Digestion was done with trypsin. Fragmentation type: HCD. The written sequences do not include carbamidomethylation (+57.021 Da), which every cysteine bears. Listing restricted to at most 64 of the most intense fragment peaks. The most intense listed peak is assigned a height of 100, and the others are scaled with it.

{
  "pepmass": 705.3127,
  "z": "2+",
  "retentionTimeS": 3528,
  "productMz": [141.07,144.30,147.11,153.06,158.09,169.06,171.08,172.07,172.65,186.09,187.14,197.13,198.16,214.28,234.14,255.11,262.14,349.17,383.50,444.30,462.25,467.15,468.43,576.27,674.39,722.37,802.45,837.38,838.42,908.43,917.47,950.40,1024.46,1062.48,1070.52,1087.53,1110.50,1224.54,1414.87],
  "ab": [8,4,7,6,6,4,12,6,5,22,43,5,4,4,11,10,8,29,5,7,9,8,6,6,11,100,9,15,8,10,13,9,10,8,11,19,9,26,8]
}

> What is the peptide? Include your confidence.
- ANGGSDADPYLSDK, firm

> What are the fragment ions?
147.11 y1, 158.09 a2, 169.06 b2-NH3, 172.07 int NG, 186.09 b2, 262.14 y2, 349.17 y3, 462.25 y4, 576.27 int PYLSD, 722.37 y6, 908.43 y8, 1110.50 y10, 1224.54 y12

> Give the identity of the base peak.
The signal at m/z 722.37 corresponds to y6, namely the last 6 residues (PYLSDK), charge 1+.

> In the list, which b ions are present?
b2.

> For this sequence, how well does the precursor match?
Expected m/z 705.3126; deviation +0.1 ppm.